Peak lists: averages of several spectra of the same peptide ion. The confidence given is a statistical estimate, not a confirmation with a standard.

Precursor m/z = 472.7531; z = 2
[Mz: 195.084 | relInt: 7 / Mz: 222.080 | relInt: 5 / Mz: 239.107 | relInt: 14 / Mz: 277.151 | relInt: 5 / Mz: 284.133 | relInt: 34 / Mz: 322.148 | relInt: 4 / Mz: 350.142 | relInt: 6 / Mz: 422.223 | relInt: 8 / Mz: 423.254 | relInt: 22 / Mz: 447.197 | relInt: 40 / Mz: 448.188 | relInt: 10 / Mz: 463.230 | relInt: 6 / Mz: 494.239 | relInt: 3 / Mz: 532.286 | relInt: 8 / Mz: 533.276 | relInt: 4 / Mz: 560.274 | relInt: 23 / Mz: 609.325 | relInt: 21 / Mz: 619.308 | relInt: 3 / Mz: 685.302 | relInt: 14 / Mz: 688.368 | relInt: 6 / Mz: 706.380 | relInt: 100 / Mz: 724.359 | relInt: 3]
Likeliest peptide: THPWYLK
Est. probability: 0.99
Lower-ranked matches: none
Formula: C47H65N11O10 | Calculated mass: 943.4916 Da
What each peak is: 423.254 (y(3)), 609.325 (y(4)), 706.380 (y(5)), 422.223 (y(6)++), 239.107 (b(2)), 685.302 (b(5)), 277.151 (int. YL), 284.133 (int. PW), 322.148 (int. WY-CO), 350.142 (int. WY), 447.197 (int. PWY), 463.230 (int. WYL), 560.274 (int. PWYL)

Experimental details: The sample was prepared from Zea mays. For these spectra the fragmentation method was CID.